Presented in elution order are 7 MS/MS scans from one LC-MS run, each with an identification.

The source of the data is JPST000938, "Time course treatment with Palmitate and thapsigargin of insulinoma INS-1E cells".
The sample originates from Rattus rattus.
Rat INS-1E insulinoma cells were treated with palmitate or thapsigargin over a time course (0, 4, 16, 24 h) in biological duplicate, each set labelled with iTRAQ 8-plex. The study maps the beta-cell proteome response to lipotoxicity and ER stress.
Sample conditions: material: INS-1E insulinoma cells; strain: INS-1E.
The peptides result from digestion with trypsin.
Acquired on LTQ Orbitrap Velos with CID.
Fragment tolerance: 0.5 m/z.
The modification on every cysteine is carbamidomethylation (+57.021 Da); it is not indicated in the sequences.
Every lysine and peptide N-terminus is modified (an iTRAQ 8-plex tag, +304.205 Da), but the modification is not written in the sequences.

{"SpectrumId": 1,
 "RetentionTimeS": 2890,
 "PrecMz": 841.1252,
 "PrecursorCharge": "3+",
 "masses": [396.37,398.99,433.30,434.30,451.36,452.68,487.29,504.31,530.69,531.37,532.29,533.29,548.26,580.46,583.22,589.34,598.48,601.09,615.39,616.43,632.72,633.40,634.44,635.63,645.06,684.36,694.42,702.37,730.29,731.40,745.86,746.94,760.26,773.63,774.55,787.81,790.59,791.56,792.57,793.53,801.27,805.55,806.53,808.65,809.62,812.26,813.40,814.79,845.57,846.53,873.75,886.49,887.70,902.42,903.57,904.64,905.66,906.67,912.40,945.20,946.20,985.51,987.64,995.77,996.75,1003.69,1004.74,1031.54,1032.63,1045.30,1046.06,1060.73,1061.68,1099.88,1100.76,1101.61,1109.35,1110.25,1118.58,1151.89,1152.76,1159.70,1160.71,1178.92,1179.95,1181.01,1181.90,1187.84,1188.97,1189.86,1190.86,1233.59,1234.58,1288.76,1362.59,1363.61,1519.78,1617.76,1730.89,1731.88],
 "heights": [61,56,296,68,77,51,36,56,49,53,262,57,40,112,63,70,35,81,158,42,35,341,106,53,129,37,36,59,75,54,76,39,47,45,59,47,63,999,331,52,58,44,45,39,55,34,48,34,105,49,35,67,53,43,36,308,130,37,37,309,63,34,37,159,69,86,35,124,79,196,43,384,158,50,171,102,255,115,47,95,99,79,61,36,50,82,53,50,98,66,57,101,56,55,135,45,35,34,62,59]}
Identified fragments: 433.30 (b(1)), 434.30 (b(1) isotope), 504.31 (a(2)), 532.29 (b(2)), 533.29 (b(2) isotope), 580.46 (y(8)++), 615.39 (b(3)-H2O), 633.40 (b(3)), 634.44 (b(3) isotope), 645.06 (y(9)++), 694.42 (y(3)), 791.56 (y(4)), 792.57 (y(4) isotope), 845.57 (b(5)), 846.53 (b(5) isotope), 902.42 (b(6)), 904.64 (y(5)), 905.66 (y(5) isotope), 945.20 (y(15)++), 995.77 (y(16)++), 1003.69 (y(6)), 1004.74 (y(6) isotope), 1031.54 (b(7)), 1032.63 (b(7) isotope), 1045.30 (y(17)++), 1060.73 (y(7)), 1061.68 (y(7) isotope), 1118.58 (b(8)), 1159.70 (y(8)), 1160.71 (y(8) isotope), 1233.59 (b(9)), 1234.58 (b(9) isotope), 1288.76 (y(9)), 1362.59 (b(10)), 1363.61 (b(10) isotope), 1617.76 (b(13)), 1730.89 (b(14)), 1731.88 (b(14) isotope)
Likeliest peptide: QVTPDGESDEVGVIPSKR, 0.99
Precursor mass error: -4.3 ppm
Intensity explained: 61%
Neutral mass: 2520.354 Da

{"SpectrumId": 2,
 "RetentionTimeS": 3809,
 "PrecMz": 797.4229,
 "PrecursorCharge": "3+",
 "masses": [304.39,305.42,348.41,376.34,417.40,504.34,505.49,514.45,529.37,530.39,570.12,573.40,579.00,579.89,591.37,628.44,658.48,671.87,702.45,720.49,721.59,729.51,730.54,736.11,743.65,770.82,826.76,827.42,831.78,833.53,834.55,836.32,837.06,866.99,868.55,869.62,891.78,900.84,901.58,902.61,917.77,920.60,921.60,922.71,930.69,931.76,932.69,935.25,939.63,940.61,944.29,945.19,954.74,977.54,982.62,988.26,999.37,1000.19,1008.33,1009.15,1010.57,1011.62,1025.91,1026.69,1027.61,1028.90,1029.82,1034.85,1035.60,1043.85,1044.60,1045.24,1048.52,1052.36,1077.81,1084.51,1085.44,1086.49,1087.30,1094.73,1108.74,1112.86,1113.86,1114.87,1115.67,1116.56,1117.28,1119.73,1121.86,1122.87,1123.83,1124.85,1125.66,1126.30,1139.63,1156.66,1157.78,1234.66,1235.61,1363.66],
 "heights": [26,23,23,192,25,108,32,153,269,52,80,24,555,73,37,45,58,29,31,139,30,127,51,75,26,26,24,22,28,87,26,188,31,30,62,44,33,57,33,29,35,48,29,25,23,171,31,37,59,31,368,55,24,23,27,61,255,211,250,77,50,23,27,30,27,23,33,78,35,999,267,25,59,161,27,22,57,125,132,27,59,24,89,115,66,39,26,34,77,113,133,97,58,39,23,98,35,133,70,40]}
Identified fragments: 376.34 (b(1)), 504.34 (b(2)), 505.49 (b(2) isotope), 514.45 (y(9)++), 529.37 (y(4)), 530.39 (y(4) isotope), 573.40 (b(3)-H2O), 579.00 (y(10)++), 591.37 (b(3)), 658.48 (y(5)), 671.87 (y(12)++), 702.45 (b(4)-H2O), 720.49 (b(4)), 721.59 (b(4) isotope), 729.51 (y(6)), 730.54 (y(6) isotope), 833.53 (b(5)), 834.55 (b(5) isotope), 836.32 (y(16)++), 866.99 (b(15)++), 868.55 (y(7)-NH3), 869.62 (y(7)-NH3 isotope), 920.60 (b(6)), 921.60 (b(6) isotope), 931.76 (b(16)++), 944.29 (y(18)++), 977.54 (b(7)), 1008.33 (y(19)++), 1010.57 (y(9)-NH3), 1011.62 (y(9)-NH3 isotope), 1043.85 (b(18)-NH3++), 1048.52 (b(8)), 1052.36 (b(18)++), 1108.74 (b(19)++), 1119.73 (b(9)), 1156.66 (y(10)), 1157.78 (y(10) isotope), 1234.66 (b(10)), 1235.61 (b(10) isotope), 1363.66 (b(11))
Likeliest peptide: AQSELSGAADEAARAEIQIR, 0.99
Precursor mass error: -1.5 ppm
Intensity explained: 59%
Neutral mass: 2389.247 Da

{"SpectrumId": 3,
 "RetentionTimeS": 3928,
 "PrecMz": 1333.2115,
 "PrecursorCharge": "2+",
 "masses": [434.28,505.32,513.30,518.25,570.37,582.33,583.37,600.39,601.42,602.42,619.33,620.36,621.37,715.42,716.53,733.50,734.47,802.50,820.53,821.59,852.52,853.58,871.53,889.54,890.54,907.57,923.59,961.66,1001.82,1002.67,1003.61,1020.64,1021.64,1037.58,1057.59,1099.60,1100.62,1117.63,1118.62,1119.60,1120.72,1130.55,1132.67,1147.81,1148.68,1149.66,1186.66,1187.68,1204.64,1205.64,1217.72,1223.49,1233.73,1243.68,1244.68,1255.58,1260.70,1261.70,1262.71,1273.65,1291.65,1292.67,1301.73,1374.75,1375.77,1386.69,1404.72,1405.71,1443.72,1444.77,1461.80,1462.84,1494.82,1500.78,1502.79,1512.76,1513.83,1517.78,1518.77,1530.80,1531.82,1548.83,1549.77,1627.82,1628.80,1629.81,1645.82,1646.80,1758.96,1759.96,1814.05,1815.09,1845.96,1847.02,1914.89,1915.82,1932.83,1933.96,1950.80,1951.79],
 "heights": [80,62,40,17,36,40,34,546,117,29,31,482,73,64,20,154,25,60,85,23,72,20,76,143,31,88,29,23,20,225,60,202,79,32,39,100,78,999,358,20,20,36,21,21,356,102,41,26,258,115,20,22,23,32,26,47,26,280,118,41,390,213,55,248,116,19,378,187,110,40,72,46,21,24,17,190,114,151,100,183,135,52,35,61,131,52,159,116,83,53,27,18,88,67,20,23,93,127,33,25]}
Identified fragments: 434.28 (b(1)), 505.32 (b(2)), 513.30 (y(4)), 582.33 (y(5)-H2O), 600.39 (y(5)), 601.42 (y(5) isotope), 620.36 (b(3)), 621.37 (b(3) isotope), 733.50 (b(4)), 734.47 (b(4) isotope), 802.50 (b(5)-H2O), 820.53 (b(5)), 821.59 (b(5) isotope), 852.52 (y(7)), 853.58 (y(7) isotope), 889.54 (b(6)-H2O), 890.54 (b(6)-H2O isotope), 907.57 (b(6)), 1002.67 (b(7)-H2O), 1020.64 (y(9) or b(7)), 1099.60 (y(10)-H2O), 1117.63 (y(10)), 1118.62 (y(10) isotope), 1120.72 (a(8)), 1130.55 (b(8)-H2O), 1148.68 (b(8)), 1149.66 (b(8) isotope), 1186.66 (y(11)-H2O), 1204.64 (y(11)), 1205.64 (y(11) isotope), 1233.73 (a(9)), 1243.68 (b(9)-H2O), 1261.70 (b(9)), 1262.71 (b(9) isotope), 1273.65 (y(12)-H2O), 1291.65 (y(12)), 1292.67 (y(12) isotope), 1374.75 (b(10)), 1375.77 (b(10) isotope), 1386.69 (y(13)-H2O), 1404.72 (y(13)), 1405.71 (y(13) isotope), 1461.80 (b(11)), 1462.84 (b(11) isotope), 1500.78 (y(14)-NH3), 1517.78 (y(14)), 1518.77 (y(14) isotope), 1530.80 (b(12)-H2O), 1548.83 (b(12)), 1549.77 (b(12) isotope), 1628.80 (b(13)-NH3 or y(15)-NH3), 1645.82 (y(15)), 1646.80 (y(15) isotope), 1758.96 (y(16)), 1759.96 (y(16) isotope), 1814.05 (b(15)), 1815.09 (b(15) isotope), 1845.96 (y(17)), 1847.02 (y(17) isotope), 1933.96 (b(16)-NH3)
Likeliest peptide: EADISSIQILSSPPAHDSPQLR, 0.99
Precursor mass error: +2.2 ppm
Intensity explained: 82%
Neutral mass: 2664.408 Da

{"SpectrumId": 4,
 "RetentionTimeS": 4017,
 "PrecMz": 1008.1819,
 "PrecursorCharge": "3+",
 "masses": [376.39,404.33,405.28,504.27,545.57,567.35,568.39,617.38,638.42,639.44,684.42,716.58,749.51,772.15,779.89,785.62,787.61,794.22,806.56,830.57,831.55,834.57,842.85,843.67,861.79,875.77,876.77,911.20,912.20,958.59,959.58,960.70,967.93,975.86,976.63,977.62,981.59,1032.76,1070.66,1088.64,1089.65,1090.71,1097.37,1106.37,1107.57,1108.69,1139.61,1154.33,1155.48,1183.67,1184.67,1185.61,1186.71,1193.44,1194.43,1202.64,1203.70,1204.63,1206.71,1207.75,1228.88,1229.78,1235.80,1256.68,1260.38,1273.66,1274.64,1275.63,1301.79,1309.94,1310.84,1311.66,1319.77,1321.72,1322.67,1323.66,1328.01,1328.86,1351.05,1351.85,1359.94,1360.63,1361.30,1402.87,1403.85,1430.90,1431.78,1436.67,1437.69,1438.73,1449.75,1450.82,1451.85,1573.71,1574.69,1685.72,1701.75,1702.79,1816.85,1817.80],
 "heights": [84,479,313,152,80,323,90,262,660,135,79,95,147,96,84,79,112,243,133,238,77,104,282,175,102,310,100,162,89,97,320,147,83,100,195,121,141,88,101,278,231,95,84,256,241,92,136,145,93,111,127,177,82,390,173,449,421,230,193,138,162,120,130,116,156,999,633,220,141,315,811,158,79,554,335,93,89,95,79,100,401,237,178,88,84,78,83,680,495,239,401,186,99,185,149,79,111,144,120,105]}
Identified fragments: 376.39 (a(1)), 404.33 (b(1)), 405.28 (y(3)), 504.27 (y(4)), 567.35 (b(2)), 568.39 (b(2) isotope), 617.38 (y(5)), 638.42 (b(3)), 639.44 (b(3) isotope), 716.58 (y(6)), 787.61 (y(13)++), 794.22 (b(12)++), 806.56 (b(5)), 830.57 (y(7)), 831.55 (y(7) isotope), 875.77 (b(13)++), 911.20 (b(14)++), 958.59 (y(16)++), 959.58 (y(8)), 960.70 (y(8) isotope), 967.93 (b(15)++), 976.63 (b(7)-H2O), 977.62 (b(7)-H2O isotope), 1032.76 (b(16)++), 1088.64 (y(9)), 1097.37 (b(17)++), 1154.33 (b(18)++), 1185.61 (y(10)-NH3), 1186.71 (y(10)-NH3 isotope), 1193.44 (y(21)++), 1202.64 (y(10)), 1206.71 (b(9)), 1207.75 (b(9) isotope), 1228.88 (y(22)++), 1260.38 (b(20)++), 1273.66 (y(11)), 1274.64 (y(11) isotope), 1309.94 (b(21)++), 1321.72 (b(10)), 1322.67 (b(10) isotope), 1351.05 (b(22)-H2O++), 1359.94 (b(22)++), 1431.78 (b(11)-H2O), 1436.67 (y(12)), 1437.69 (y(12) isotope), 1449.75 (b(11)), 1450.82 (b(11) isotope), 1573.71 (y(13)), 1574.69 (y(13) isotope), 1701.75 (y(14)), 1702.79 (y(14) isotope), 1816.85 (y(15)), 1817.80 (y(15) isotope)
Likeliest peptide: VYAPASTLVDQHYANEENVLVTER, 0.99
Precursor mass error: -3.7 ppm
Intensity explained: 65%
Neutral mass: 3021.524 Da

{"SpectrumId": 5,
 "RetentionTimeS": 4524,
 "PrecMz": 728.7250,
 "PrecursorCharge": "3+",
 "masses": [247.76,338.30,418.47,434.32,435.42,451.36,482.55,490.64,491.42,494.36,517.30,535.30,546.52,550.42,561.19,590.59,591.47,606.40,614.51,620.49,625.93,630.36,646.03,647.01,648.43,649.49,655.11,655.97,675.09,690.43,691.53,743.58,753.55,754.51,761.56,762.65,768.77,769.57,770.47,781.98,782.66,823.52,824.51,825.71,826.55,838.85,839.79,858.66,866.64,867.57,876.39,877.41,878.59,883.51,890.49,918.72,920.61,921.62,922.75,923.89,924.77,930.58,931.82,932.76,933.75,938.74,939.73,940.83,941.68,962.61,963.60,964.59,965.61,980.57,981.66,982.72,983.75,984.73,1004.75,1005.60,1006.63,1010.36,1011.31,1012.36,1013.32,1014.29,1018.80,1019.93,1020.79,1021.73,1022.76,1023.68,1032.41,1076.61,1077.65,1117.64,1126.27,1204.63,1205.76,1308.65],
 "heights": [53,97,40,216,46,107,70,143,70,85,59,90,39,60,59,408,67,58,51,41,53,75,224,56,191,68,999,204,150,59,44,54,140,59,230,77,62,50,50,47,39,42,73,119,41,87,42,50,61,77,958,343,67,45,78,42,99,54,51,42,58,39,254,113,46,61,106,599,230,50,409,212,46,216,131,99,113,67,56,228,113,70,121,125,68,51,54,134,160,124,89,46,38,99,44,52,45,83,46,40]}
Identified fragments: 338.30 (y(2)), 434.32 (b(1)), 435.42 (b(1) isotope), 490.64 (y(7)++), 494.36 (y(3)), 517.30 (b(2)-H2O), 535.30 (b(2)), 590.59 (y(9)++), 606.40 (y(4)-NH3), 620.49 (a(3)), 646.03 (y(10)-H2O++), 648.43 (b(3)), 649.49 (b(3) isotope), 655.11 (y(10)++), 743.58 (b(4)-H2O), 761.56 (b(4)), 762.65 (b(4) isotope), 770.47 (y(5)), 825.71 (y(13)++), 876.39 (y(14)++), 883.51 (y(6)), 962.61 (y(7)-H2O), 963.60 (y(7)-NH3), 964.59 (y(7)-NH3 isotope), 980.57 (y(7)), 981.66 (y(7) isotope), 1005.60 (b(6) or b(14)++), 1076.61 (b(7)), 1077.65 (b(7) isotope), 1204.63 (b(8)), 1205.76 (b(8) isotope), 1308.65 (y(10))
Likeliest peptide: ETLLDEAQPLFERYR, 0.99
Precursor mass error: +0.1 ppm
Intensity explained: 49%
Neutral mass: 2183.153 Da

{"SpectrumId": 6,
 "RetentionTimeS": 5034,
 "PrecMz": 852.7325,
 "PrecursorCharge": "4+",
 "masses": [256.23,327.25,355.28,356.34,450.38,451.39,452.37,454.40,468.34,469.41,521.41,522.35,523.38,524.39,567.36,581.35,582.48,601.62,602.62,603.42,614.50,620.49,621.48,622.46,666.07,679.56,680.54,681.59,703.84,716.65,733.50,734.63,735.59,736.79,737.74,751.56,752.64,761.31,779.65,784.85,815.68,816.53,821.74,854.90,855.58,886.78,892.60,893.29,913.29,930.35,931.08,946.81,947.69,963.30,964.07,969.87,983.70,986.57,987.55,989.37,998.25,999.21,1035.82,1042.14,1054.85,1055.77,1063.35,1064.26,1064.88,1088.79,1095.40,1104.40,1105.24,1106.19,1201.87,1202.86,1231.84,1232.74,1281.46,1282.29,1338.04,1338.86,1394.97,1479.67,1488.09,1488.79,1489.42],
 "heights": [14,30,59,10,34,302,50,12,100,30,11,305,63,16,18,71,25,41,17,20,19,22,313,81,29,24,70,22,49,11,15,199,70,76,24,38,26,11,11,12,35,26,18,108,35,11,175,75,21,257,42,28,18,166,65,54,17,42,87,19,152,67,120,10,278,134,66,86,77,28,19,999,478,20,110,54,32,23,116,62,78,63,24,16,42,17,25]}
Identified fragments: 451.39 (y(1)), 452.37 (y(1) isotope), 522.35 (y(2)), 603.42 (y(3)-H2O), 621.48 (y(3)), 622.46 (y(3) isotope), 679.56 (b(9)++), 734.63 (y(4)), 735.59 (y(4) isotope), 946.81 (y(6)), 947.69 (y(6) isotope), 998.25 (b(15)++), 1054.85 (b(16)++), 1104.40 (y(18)++ or b(17)++), 1201.87 (y(9)), 1202.86 (y(9) isotope), 1231.84 (b(20)++), 1281.46 (b(21)++), 1338.04 (b(22)++)
Likeliest peptide: AFSEADM[Oxidation]ERPLQELGLVPSAVLIVAK, 0.99
Precursor mass error: +0.4 ppm
Intensity explained: 47%
Neutral mass: 3406.901 Da

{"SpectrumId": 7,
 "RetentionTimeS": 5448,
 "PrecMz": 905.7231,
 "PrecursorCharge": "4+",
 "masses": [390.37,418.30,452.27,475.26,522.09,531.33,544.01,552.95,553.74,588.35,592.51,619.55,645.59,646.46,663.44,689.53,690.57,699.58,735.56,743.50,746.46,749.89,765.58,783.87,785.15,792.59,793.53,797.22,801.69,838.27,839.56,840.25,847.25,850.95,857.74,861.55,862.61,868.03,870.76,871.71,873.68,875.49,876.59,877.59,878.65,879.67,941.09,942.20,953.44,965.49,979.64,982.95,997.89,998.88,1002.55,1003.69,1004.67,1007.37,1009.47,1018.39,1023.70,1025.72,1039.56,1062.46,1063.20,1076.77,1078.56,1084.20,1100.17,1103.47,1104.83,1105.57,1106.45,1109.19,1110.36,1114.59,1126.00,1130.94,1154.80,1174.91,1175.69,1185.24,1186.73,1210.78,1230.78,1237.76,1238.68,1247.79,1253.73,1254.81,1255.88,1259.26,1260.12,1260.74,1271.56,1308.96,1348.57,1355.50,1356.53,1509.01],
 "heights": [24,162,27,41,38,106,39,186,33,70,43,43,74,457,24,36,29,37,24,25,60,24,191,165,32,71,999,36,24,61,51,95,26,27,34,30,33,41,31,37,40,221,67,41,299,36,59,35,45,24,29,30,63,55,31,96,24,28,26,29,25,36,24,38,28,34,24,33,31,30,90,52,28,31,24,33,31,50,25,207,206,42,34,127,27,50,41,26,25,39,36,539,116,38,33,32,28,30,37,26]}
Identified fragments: 475.26 (b(2)), 552.95 (b(8)++), 588.35 (b(3)), 689.53 (b(4)), 783.87 (y(20)+++), 875.49 (b(6)), 876.59 (b(6) isotope), 1003.69 (b(7)), 1004.67 (b(7) isotope), 1104.83 (b(8)), 1174.91 (y(20)++), 1348.57 (y(11))
Likeliest peptide: GLLTGEQTPAPQELGSLFQAFVEREHQVYA, 0.90
Precursor mass error: +0.2 ppm
Intensity explained: 17%
Neutral mass: 3618.863 Da